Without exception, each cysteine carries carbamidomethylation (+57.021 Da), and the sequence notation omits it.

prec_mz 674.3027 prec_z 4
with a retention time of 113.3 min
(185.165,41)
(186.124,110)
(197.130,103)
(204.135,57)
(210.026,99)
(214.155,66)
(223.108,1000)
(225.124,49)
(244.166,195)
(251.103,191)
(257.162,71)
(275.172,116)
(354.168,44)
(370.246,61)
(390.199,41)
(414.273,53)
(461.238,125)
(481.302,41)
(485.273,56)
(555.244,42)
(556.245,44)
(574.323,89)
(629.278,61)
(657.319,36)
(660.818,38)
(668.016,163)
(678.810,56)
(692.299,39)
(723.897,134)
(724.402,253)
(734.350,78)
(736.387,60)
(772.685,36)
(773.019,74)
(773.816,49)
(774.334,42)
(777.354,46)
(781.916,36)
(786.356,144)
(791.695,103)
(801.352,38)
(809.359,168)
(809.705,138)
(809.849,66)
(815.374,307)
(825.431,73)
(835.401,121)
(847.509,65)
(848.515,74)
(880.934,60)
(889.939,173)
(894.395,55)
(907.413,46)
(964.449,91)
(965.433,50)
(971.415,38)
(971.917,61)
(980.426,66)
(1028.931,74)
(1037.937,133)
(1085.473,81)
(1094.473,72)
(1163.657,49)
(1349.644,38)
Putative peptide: unidentified

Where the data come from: enzyme=trypsin. Tandem mass spectra were obtained on Q Exactive.